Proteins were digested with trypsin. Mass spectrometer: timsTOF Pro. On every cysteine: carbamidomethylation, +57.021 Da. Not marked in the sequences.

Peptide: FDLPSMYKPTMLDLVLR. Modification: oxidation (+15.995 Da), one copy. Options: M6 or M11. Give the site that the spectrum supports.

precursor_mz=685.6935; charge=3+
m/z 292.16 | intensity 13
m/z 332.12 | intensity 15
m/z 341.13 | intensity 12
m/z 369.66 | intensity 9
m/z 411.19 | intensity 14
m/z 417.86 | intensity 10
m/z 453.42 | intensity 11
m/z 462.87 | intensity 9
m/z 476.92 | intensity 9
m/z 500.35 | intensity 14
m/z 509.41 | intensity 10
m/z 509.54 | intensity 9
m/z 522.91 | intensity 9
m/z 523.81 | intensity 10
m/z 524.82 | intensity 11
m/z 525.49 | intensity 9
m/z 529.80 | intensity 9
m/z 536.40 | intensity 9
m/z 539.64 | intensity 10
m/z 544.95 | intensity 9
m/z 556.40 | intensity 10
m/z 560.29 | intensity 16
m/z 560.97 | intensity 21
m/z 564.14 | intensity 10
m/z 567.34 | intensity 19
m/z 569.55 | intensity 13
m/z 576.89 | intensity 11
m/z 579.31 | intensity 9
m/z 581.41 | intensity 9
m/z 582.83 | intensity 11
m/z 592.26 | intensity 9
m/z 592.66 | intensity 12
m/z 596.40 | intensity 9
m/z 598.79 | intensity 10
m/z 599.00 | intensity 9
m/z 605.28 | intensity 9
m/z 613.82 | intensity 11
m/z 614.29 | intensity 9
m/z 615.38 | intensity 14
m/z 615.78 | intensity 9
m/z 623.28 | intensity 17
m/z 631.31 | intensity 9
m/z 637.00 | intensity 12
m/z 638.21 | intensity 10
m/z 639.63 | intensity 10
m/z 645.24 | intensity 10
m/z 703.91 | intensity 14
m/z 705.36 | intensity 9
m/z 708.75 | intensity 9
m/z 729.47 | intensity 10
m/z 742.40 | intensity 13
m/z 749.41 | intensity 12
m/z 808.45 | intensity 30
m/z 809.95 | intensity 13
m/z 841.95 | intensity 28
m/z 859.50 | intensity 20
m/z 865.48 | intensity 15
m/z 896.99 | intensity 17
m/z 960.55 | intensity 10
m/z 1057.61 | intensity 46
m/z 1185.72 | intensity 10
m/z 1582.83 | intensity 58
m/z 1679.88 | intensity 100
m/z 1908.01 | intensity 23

Site: M6. Peptide: FDLPSM(+15.99)YKPTMLDLVLR. Fits M6, not M11: b10²⁺ at 598.79, y7 at 859.50 and y9 at 1057.61.

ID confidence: 99%
Assignments: 332.12 (internal-PSM(+15.99)), 500.35 (y4), 598.79 (b10²⁺), 615.38 (y5), 623.28 (internal-PSM(+15.99)YK), 859.50 (y7), 896.99 (y15²⁺), 960.55 (y8), 1057.61 (y9), 1582.83 (y13), 1679.88 (y14), 1908.01 (y16)